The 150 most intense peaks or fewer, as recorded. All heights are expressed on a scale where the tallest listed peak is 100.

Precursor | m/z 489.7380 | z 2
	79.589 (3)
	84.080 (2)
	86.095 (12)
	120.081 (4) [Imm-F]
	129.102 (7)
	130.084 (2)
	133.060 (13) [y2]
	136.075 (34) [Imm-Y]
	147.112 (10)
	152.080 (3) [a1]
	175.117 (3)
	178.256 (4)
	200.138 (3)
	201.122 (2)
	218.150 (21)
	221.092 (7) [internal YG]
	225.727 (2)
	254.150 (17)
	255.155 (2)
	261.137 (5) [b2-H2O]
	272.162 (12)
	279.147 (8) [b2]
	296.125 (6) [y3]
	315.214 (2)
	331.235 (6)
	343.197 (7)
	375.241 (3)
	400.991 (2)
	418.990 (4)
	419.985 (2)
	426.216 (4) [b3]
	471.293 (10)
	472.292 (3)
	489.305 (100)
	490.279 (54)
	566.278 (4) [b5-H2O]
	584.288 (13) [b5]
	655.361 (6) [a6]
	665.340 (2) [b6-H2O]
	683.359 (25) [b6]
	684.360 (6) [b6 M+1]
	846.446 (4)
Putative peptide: (+42.01)-HVFTGVYGG (85%); something else (15%)
Theoretical neutral mass: 977.4607 Da
Error: +0.8 ppm
Intensity explained: 32%
Backbone bonds with an ion: 5 of 8

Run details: Experimental condition: organism: Saccharomyces cerevisiae. Proteolysis: trypsin. The technique used to fragment the peptides was HCD.